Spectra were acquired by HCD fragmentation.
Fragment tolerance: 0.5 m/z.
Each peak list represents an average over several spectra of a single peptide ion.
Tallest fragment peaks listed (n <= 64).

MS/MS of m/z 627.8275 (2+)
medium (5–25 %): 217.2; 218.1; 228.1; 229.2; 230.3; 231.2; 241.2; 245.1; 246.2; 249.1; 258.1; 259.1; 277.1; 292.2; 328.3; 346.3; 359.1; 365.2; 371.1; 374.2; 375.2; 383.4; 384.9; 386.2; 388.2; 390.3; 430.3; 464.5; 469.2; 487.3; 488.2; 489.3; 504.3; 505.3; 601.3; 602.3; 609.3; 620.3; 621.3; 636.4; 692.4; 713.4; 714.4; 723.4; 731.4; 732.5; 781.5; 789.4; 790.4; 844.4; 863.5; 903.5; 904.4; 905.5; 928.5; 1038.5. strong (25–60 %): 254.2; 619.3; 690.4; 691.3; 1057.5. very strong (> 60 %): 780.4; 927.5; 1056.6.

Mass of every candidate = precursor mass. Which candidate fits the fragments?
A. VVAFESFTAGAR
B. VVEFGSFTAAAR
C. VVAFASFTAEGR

Best fit: B

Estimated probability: 99%
Peak assignments: y10 1056.6, y9 927.5, y8 780.4, y10 isotope 1057.5, a5 504.3, y9 isotope 928.5, y5 489.3, y6 636.4, y8 isotope 781.5, y7 723.4, b3 328.3, y4 388.2, y2-NH3 229.2, b6-H2O 601.3, y2 246.2, y9^2 464.5, y2-H2O 228.1